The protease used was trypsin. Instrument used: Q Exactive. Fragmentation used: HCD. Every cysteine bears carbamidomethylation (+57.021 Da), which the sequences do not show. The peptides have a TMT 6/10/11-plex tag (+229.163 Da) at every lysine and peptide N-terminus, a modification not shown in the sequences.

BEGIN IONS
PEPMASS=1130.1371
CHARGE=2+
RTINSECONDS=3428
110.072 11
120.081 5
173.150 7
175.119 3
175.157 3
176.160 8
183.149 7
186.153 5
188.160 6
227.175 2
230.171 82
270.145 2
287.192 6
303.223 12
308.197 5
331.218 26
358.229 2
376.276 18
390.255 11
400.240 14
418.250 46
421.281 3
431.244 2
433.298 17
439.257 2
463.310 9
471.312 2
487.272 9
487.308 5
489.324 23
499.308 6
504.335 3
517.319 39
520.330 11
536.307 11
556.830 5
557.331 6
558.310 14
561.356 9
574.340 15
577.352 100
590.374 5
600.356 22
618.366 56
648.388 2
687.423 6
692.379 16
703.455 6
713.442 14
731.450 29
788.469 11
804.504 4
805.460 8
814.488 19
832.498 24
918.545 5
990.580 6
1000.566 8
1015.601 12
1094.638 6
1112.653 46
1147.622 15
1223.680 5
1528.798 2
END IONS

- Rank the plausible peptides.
  TSVTLTWEPPLLDGGSK
Confidence: very high, 99%

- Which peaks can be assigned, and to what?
  227.175,int. LL
230.171,cleaved tag
303.223,a1
308.197,int. PPL
331.218,b1
376.276,y1
390.255,a2
400.240,b2-H2O
418.250,b2
421.281,int. PPLL
439.257,int. PLLD
463.310,y2
489.324,a3
499.308,b3-H2O
517.319,b3
520.330,y3
536.307,int. PPLLD
556.830,y9++
557.331,y9++ 13C
577.352,y4
590.374,a4
600.356,b4-H2O
618.366,b4
692.379,y5
703.455,a5
713.442,b5-H2O
731.450,b5
804.504,a6
805.460,y6
814.488,b6-H2O
832.498,b6
918.545,y7
1000.566,b7-H2O
1015.601,y8
1094.638,y9-H2O
1112.653,y9
1147.622,b8
1223.680,y10-H2O

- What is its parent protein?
  Titin (Ttn, A2ASS6), residues 23755 to 23771.